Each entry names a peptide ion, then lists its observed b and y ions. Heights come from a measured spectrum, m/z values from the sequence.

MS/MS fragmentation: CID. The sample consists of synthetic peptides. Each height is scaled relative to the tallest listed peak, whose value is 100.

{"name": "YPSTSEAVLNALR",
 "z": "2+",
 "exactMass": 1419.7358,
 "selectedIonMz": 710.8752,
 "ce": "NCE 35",
 "mzs": [261.123, 288.203, 343.221, 348.155, 359.240, 378.740, 443.261, 449.203, 473.283, 536.235, 537.301, 580.817, 586.367, 629.344, 665.278, 685.436, 736.315, 756.473, 835.383, 885.515, 948.467, 972.547, 1062.510, 1073.595, 1133.547, 1160.627, 1246.631, 1257.680],
 "intensities": [10, 8, 1, 10, 13, 2, 1, 5, 51, 6, 7, 7, 78, 100, 19, 52, 9, 74, 14, 46, 13, 71, 3, 41, 4, 81, 6, 5],
 "label": ["b2", "y2", "y6^2+", "b3", "y3", "y7^2+", "y8^2+", "b4", "y4", "b5", "y10^2+", "y11^2+", "y5", "y12^2+", "b6", "y6", "b7", "y7", "b8", "y8", "b9", "y9", "b10", "y10", "b11", "y11", "b12", "y12"]}

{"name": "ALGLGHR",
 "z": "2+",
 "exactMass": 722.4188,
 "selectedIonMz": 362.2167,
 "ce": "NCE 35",
 "mzs": [175.119, 185.128, 241.645, 242.150, 270.156, 275.161, 312.178, 355.234, 369.199, 412.255, 482.283, 539.305, 549.314, 652.389],
 "intensities": [7, 23, 1, 15, 54, 1, 6, 4, 37, 3, 8, 100, 4, 1],
 "label": ["y1", "b2", "y4^2+", "b3", "y5^2+", "b6^2+", "y2", "b4", "y3", "b5", "y4", "y5", "b6", "y6"]}

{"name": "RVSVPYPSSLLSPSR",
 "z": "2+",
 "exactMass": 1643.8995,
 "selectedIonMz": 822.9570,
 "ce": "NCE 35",
 "mzs": [256.177, 262.151, 343.209, 359.204, 380.222, 400.227, 423.738, 442.277, 446.236, 472.264, 487.259, 539.330, 559.320, 600.343, 602.322, 672.404, 692.385, 695.372, 702.393, 735.901, 759.436, 799.446, 846.468, 886.478, 943.521, 973.510, 1086.594, 1106.584, 1199.678, 1203.637, 1286.710, 1302.705, 1383.763, 1389.737, 1470.795, 1488.806],
 "intensities": [1, 1, 5, 5, 1, 2, 3, 13, 5, 2, 1, 2, 5, 1, 14, 5, 2, 1, 26, 2, 6, 17, 3, 4, 27, 6, 16, 9, 28, 100, 39, 8, 2, 17, 13, 26],
 "label": ["b2", "y2", "b3", "y3", "y7^2+", "b7^2+", "y8^2+", "b4", "y4", "y9^2+", "b9^2+", "b5", "y5", "b11^2+", "y11^2+", "y6", "b13^2+", "y13^2+", "b6", "b14^2+", "y7", "b7", "y8", "b8", "y9", "b9", "b10", "y10", "b11", "y11", "b12", "y12", "b13", "y13", "b14", "y14"]}

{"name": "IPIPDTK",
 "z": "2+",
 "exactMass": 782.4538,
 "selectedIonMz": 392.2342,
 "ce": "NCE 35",
 "mzs": [147.113, 211.144, 248.160, 287.166, 324.228, 335.692, 421.281, 460.240, 536.308, 573.324, 637.356, 670.377],
 "intensities": [1, 11, 81, 4, 10, 100, 1, 18, 96, 22, 1, 33],
 "label": ["y1", "b2", "y2", "y5^2+", "b3", "y6^2+", "b4", "y4", "b5", "y5", "b6", "y6"]}

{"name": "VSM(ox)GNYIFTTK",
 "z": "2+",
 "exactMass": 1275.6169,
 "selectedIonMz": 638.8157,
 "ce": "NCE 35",
 "mzs": [187.108, 248.160, 334.143, 349.208, 386.716, 391.165, 443.737, 472.248, 496.277, 505.208, 609.361, 668.271, 772.424, 781.355, 886.467, 928.423, 943.488, 1029.471, 1090.524, 1130.519, 1177.556],
 "intensities": [1, 9, 3, 32, 1, 3, 1, 1, 78, 9, 45, 9, 35, 17, 19, 11, 100, 5, 26, 3, 8],
 "label": ["b2", "y2", "b3", "y3", "y6^2+", "b4", "y7^2+", "y8^2+", "y4", "b5", "y5", "b6", "y6", "b7", "y7", "b8", "y8", "b9", "y9", "b10", "y10"]}

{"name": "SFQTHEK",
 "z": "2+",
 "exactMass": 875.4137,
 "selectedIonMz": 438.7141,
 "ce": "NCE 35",
 "mzs": [147.113, 235.108, 276.155, 301.140, 321.664, 363.166, 365.661, 395.198, 413.214, 514.262, 601.273, 642.321, 730.315],
 "intensities": [1, 49, 28, 1, 24, 10, 5, 49, 9, 78, 12, 100, 23],
 "label": ["y1", "b2", "y2", "b5^2+", "y5^2+", "b3", "b6^2+", "y6^2+", "y3", "y4", "b5", "y5", "b6"]}

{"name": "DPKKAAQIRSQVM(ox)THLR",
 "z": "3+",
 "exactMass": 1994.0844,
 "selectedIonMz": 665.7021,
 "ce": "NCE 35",
 "mzs": [213.087, 213.135, 263.658, 270.661, 288.203, 306.179, 337.176, 341.182, 425.262, 426.751, 469.277, 504.801, 526.310, 540.314, 548.317, 572.306, 611.351, 612.346, 673.345, 692.878, 728.396, 735.398, 739.410, 763.915, 772.413, 785.922, 827.962, 852.494, 854.452, 892.010, 900.472, 910.994, 987.504],
 "intensities": [1, 1, 1, 1, 1, 1, 1, 1, 2, 1, 1, 1, 1, 1, 1, 3, 1, 1, 1, 6, 19, 1, 1, 61, 1, 1, 100, 1, 1, 6, 1, 3, 1],
 "label": ["b2", "y3^2+", "y4^2+", "b5^2+", "y2", "b6^2+", "y5^2+", "b3", "y3", "b8^2+", "b4", "b9^2+", "y4", "b5", "b10^2+", "y9^2+", "b6", "b11^2+", "y5", "y11^2+", "y12^2+", "b13^2+", "b7", "y13^2+", "y6", "b14^2+", "y14^2+", "b8", "b15^2+", "y15^2+", "y7", "b16^2+", "y8"]}

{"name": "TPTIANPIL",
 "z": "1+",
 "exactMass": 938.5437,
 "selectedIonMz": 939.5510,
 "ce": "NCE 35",
 "mzs": [300.155, 342.239, 413.239, 456.282, 484.277, 527.319, 598.320, 640.403, 695.372, 741.451, 808.456, 838.503],
 "intensities": [2, 16, 8, 22, 16, 7, 100, 5, 12, 6, 67, 2],
 "label": ["b3", "y3", "b4", "y4", "b5", "y5", "b6", "y6", "b7", "y7", "b8", "y8"]}

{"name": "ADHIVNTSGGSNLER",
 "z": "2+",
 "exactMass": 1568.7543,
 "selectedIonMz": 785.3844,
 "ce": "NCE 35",
 "mzs": [304.162, 324.130, 376.190, 410.201, 417.246, 437.214, 448.217, 520.244, 531.289, 536.283, 567.281, 577.265, 618.321, 623.823, 650.326, 675.342, 692.352, 698.329, 732.363, 749.866, 751.373, 819.396, 838.405, 895.427, 920.443, 952.448, 1034.486, 1039.480, 1133.555, 1153.523, 1246.639, 1266.607, 1383.698, 1395.650],
 "intensities": [3, 36, 1, 2, 3, 38, 1, 1, 5, 39, 1, 1, 4, 1, 14, 11, 69, 1, 27, 3, 17, 37, 10, 4, 32, 3, 88, 3, 100, 2, 18, 4, 1, 7],
 "label": ["y2", "b3", "b7^2+", "y8^2+", "y3", "b4", "b9^2+", "b11^2+", "y4", "b5", "y11^2+", "b12^2+", "y5", "y12^2+", "b6", "y6", "y13^2+", "b14^2+", "y7", "y14^2+", "b7", "y8", "b8", "b9", "y9", "b10", "y10", "b11", "y11", "b12", "y12", "b13", "y13", "b14"]}